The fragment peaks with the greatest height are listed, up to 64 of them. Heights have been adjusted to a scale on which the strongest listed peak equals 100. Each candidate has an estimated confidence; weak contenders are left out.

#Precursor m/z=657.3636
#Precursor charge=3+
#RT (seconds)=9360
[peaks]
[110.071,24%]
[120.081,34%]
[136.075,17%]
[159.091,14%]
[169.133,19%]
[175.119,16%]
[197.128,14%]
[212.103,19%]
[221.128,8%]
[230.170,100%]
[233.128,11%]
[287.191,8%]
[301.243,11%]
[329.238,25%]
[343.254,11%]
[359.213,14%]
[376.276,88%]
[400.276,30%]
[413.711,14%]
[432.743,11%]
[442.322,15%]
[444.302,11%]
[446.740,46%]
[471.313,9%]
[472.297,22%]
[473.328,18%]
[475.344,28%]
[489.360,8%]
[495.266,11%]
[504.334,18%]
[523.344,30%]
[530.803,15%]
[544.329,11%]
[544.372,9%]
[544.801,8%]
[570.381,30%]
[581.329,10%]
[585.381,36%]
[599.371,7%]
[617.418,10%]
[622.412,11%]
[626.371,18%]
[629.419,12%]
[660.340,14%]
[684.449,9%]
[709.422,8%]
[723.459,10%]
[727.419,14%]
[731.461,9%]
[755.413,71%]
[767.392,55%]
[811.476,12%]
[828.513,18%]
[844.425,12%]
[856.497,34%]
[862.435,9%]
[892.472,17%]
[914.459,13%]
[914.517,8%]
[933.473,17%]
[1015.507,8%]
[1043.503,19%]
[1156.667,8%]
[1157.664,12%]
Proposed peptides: {"[TMT6plex]-GFFADFEVPNLQK[TMT6plex]": "99%"}
PTMs: a TMT 6/10/11-plex tag on the N-terminus and a TMT 6/10/11-plex tag on K13 | Formula: C88[13C]8H142N18[15N]2O24 | Error: -1.3 ppm | Measured neutral mass: 1969.069 Da
Fragment matches: y1 at 376.28 | y2 at 504.33 | y3 at 617.42 | y4 at 731.46 | y5 at 828.51 | b1 at 287.19 | b3 at 581.33 | b5 at 767.39 | b6 at 914.46 | b7 at 1043.50 | a7 at 1015.51 | F immonium at 120.08 | intact tag at 230.17
Looks chimeric with: [TMT6plex]-EILVGDVGQTVDDPYATFVK[TMT6plex], charge 4, m/z 656.86; its peaks: b2 at 472.30 | y2 at 475.34 | b3 at 585.38 | y3 at 622.41 | b4 at 684.45 | y4 at 723.46 | b6 at 856.50

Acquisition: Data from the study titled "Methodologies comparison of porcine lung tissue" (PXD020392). The sample analysed here came from Sus scrofa domesticus. Recorded for this sample: material: lung tissue; tmt mix: control and hydrogen sulfide inhalation lung samples; fraction: fraction 4. The sample was digested using trypsin. Instrument: Orbitrap Fusion Lumos; fragmentation: HCD.